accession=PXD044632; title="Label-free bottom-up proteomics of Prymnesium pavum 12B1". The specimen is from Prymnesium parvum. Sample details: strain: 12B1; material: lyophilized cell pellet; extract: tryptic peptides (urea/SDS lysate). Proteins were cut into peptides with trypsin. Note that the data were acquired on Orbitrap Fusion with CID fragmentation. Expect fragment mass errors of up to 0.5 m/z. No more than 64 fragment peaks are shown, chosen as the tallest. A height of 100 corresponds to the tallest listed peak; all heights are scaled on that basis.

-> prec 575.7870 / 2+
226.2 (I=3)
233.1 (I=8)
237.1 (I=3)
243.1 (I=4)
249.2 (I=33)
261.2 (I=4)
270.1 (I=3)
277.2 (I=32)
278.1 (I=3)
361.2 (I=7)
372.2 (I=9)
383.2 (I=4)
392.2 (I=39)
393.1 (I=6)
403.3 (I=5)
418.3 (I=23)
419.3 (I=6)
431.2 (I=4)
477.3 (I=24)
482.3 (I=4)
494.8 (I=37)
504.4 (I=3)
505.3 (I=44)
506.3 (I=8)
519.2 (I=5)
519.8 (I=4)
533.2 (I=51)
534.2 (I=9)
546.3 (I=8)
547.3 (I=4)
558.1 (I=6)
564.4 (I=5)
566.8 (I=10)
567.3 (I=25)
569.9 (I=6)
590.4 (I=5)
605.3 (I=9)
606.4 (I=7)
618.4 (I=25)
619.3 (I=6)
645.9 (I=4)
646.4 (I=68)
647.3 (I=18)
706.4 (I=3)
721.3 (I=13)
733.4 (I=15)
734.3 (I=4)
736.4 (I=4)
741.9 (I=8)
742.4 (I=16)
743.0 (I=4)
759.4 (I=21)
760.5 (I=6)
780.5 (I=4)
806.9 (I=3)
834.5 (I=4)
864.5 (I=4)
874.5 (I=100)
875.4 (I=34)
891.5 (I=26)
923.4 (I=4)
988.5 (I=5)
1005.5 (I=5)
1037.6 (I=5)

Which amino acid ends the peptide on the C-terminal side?
Arginine (R)

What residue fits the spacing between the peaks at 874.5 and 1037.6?
Observed difference: 163.1. Matching residue: tyrosine (Y). Residue mass: 163.1.

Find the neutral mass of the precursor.
From (m/z − 1.00728) × 2 we get 1149.559 Da.

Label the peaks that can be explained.
361.2	y(3)
418.3	y(4)
533.2	y(5)
646.4	y(6)
759.4	y(7)
874.5	y(8)
1037.6	y(9)
519.2	y(9)^2
277.2	b(2)
392.2	b(3)
505.3	b(4)
618.4	b(5)
733.4	b(6)
742.4	y(7)-NH3
249.2	a(2)
477.3	a(4)
590.4	a(5)
566.8	precursor-H2O^2
393.1	b(3) 13C
419.3	y(4) 13C
506.3	b(4) 13C
534.2	y(5) 13C
619.3	b(5) 13C
647.3	y(6) 13C
734.3	b(6) 13C
760.5	y(7) 13C
875.4	y(8) 13C

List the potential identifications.
IYDIIDGGER
Chance of being right: 99%
Other candidates: none found

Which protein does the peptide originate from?
Protein SEC13 homolog (AB1Y20_009814, A0AB34K352), residues 62 to 71.

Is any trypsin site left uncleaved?
No, none.

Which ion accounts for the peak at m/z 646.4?
Ion: y(6). m/z: 646.4. Corresponds to the last 6 residues (IDGGER), charge 1+.

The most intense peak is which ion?
The signal at m/z 874.5 is annotated y(8): the last 8 residues (DIIDGGER), charge 1+.